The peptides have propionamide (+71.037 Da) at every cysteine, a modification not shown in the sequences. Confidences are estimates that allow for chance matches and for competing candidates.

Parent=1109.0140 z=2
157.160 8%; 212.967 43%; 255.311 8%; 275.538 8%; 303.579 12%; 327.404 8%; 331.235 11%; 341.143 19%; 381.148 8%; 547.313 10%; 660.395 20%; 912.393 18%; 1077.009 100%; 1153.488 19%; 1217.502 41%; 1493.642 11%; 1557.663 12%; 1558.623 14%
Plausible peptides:
1) (ac)-M(ox)ERPQPDSSMPQDLSEALK 0.85
2) another sequence or form 0.15
Modified residues: acetylation on the N-terminus and oxidation on M1 | Cleavages seen: 5 of 18 | Organism: Bos taurus | Order not fixed by the main ion series: M1-D7, S8-M10, P11-D13, S15-E16, A17-K19
Matched peaks:
157.160 8% <?>; 212.967 43% <?>; 255.311 8% <?>; 275.538 8% <?>; 303.579 12% <?>; 327.404 8% <?>; 331.235 11% <y(3)>; 341.143 19% <?>; 381.148 8% <?>; 547.313 10% <y(5)>; 660.395 20% <y(6)>; 912.393 18% <b(7)>; 1077.009 100% <?>; 1153.488 19% <?>; 1217.502 41% <b(10)>; 1493.642 11% <b(13)-CH4SO>; 1557.663 12% <?>; 1558.623 14% <?>

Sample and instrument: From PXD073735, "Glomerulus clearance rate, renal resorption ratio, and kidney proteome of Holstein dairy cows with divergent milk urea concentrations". Sample species: Bos taurus. Sample details: strain: German Holstein; material: kidney cortex and medulla; medium: total mixed ration, 15% crude protein. The proteins had been digested by trypsin. The instrument in this experiment was Q Exactive HF.